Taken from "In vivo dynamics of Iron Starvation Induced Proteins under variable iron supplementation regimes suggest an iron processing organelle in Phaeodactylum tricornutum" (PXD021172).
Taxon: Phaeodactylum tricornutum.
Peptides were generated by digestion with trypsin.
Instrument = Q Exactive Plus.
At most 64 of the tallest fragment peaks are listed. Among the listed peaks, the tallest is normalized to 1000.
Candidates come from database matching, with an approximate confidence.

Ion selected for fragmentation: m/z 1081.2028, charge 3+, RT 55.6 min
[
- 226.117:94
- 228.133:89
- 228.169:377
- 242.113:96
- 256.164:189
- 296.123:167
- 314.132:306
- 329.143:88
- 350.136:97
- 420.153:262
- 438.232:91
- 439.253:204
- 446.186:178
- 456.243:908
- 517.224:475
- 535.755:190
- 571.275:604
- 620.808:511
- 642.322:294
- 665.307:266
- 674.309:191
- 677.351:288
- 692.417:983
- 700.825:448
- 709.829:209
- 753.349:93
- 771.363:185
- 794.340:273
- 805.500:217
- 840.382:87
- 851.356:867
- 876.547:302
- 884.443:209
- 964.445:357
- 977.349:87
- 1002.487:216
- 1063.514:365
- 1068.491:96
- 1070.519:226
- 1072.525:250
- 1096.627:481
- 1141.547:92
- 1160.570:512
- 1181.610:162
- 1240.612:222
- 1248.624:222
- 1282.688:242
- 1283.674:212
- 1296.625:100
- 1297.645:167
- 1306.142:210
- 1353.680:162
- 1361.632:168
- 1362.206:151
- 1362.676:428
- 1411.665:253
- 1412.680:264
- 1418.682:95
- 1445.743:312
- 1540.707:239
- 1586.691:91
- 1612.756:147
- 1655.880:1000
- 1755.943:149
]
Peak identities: 692.417 -> y_6, 805.500 -> y_7 +L, 876.547 -> y_8 +A, 1096.627 -> y_10 +GY, 1282.688 -> y_11 +E[Carbamidomethyl], 1445.743 -> y_12 +Y, 1655.880 -> y_14 +PI, 1362.206 -> y_25^2+, 420.153 -> b_4, 1586.691 -> b_16, 1296.625 -> y_24-H2O^2+, 1353.680 -> y_25-NH3^2+, 242.113 -> b_3-H2O, 329.143 -> internal-GDGV
Proposed peptides:
#1 TTGC[Carbamidomethyl]VLDSGDGVSHTVPIYE[Carbamidomethyl]GYALPHAVIR [possible]
Observed mass: 3240.587 Da